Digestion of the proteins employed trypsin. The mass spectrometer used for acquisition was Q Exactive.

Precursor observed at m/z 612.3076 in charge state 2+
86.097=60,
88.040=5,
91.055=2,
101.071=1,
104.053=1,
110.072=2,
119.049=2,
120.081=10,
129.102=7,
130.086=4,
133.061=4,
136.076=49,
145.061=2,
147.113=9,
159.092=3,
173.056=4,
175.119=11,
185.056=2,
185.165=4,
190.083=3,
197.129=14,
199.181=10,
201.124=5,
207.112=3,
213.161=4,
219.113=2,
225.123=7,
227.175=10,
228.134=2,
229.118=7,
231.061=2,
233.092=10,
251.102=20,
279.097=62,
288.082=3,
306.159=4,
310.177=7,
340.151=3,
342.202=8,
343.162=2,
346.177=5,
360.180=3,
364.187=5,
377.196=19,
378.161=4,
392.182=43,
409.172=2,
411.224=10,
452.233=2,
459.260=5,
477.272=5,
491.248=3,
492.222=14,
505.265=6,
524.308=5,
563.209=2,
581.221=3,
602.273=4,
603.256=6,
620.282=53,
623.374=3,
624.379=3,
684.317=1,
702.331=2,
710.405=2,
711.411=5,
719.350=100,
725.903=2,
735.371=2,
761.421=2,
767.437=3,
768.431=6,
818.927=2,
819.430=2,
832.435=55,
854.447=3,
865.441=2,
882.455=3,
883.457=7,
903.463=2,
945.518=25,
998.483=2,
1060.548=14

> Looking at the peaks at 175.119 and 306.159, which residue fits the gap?
The residue mass of methionine (M) is 131.040, which matches the gap of 131.040.

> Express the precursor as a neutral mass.
1222.601 Da, i.e. (m/z − 1.00728) × 2.

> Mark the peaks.
m/z 719.35: y6
m/z 279.10: b2
m/z 86.10: imm L/I
m/z 832.44: y7
m/z 620.28: y5
m/z 136.08: imm Y
m/z 392.18: b3
m/z 945.52: y8
m/z 251.10: a2
m/z 377.20: y3
m/z 1060.55: y9
m/z 492.22: y4
m/z 175.12: y1
m/z 199.18: internal LL-28
m/z 227.18: internal LL
m/z 342.20: internal DLL
m/z 229.12: internal DL
m/z 603.26: y5-17
m/z 505.27: b4
m/z 88.04: imm D
m/z 201.12: internal DL-28
m/z 364.19: a3
m/z 477.27: a4
m/z 306.16: y2
m/z 602.27: y5-18
m/z 213.16: internal LV
m/z 185.17: internal LV-28
m/z 360.18: y6(2+)
m/z 228.13: internal VQ
m/z 343.16: internal VQD
m/z 104.05: imm M
m/z 101.07: imm Q

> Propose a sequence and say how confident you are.
YDLLVQDAMR
Match confidence: 99%
Also possible: nothing close

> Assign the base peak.
The m/z 719.350 peak is y6, meaning the last 6 residues (VQDAMR), charge 1+.